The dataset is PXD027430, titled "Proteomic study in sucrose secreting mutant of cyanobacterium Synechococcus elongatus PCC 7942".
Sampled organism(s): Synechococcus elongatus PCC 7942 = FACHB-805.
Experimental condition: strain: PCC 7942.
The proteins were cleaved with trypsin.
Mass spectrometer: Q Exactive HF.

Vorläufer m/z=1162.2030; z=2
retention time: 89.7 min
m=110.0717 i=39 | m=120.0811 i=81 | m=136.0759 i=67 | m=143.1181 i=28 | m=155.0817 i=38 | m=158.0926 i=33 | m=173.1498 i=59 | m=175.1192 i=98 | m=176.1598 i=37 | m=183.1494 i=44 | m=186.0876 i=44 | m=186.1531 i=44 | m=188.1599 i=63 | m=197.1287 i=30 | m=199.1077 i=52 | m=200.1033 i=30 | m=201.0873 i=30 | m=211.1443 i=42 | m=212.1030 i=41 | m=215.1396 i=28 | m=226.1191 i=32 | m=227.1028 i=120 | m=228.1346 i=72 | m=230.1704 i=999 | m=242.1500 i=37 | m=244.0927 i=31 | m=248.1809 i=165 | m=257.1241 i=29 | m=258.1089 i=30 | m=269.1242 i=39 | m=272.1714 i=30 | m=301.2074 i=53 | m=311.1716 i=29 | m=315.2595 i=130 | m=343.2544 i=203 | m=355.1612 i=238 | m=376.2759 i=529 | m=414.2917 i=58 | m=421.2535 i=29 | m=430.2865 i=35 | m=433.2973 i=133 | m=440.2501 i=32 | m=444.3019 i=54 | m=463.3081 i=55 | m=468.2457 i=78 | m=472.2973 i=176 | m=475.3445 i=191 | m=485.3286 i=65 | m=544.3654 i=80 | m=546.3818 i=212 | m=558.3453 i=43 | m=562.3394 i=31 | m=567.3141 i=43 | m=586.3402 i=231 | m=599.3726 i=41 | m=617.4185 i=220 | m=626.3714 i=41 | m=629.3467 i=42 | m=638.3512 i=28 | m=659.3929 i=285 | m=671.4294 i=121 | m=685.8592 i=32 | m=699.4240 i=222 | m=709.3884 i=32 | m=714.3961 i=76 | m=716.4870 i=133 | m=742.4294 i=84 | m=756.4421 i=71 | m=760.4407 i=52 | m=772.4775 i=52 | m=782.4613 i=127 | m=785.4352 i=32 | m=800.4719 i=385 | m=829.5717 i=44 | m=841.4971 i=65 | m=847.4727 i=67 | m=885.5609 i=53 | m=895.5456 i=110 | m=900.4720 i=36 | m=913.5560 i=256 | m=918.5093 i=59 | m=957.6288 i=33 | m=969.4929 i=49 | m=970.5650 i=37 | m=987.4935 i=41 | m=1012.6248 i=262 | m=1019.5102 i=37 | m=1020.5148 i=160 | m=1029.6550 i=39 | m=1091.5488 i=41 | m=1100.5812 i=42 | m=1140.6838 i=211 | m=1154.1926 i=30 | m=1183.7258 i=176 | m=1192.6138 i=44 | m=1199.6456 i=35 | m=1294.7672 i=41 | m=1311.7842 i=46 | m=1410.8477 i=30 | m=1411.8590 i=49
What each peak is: 197.1287 (LT-18 internal) | 199.1077 (PE-28 internal) | 215.1396 (LT internal) | 226.1191 (QP internal) | 227.1028 (PE internal) | 228.1346 (NL internal) | 230.1704 (cleaved tag) | 242.1500 (QI internal) | 244.0927 (EN internal) | 258.1089 (EQ internal) | 315.2595 (a1) | 343.2544 (b1) | 355.1612 (QPE internal) | 376.2759 (y1) | 444.3019 (a2) | 468.2457 (PEQI internal) | 472.2973 (b2) | 475.3445 (y2) | 546.3818 (y3) | 558.3453 (a3) | 567.3141 (PEQIV internal) | 586.3402 (b3) | 617.4185 (y4) | 638.3512 (PEQIVA internal) | 671.4294 (a4) | 699.4240 (b4) | 716.4870 (y5) | 772.4775 (a5) | 782.4613 (b5-18) | 800.4719 (b5) | 829.5717 (y6) | 885.5609 (a6) | 895.5456 (b6-18) | 913.5560 (b6) | 957.6288 (y7) | 1012.6248 (b7) | 1140.6838 (b8) | 1183.7258 (y9) | 1294.7672 (y10-17) | 1311.7842 (y10) | 1410.8477 (y11) | 1411.8590 (y11+i)
Proposed sequence: [TMT6plex]-LENLTIVQPEQIVAAVK[TMT6plex], probability 99%
Elemental formula: C100[13C]8H185N23[15N]2O30 | Calculated monoisotopic mass: 2322.3928 Da | Mass error: -0.6 ppm | Intensity explained: 65% | Bond coverage: 15 of 16 | Precursor neutral mass: 2322.391 Da | Order not fixed by the main ion series: P9-E10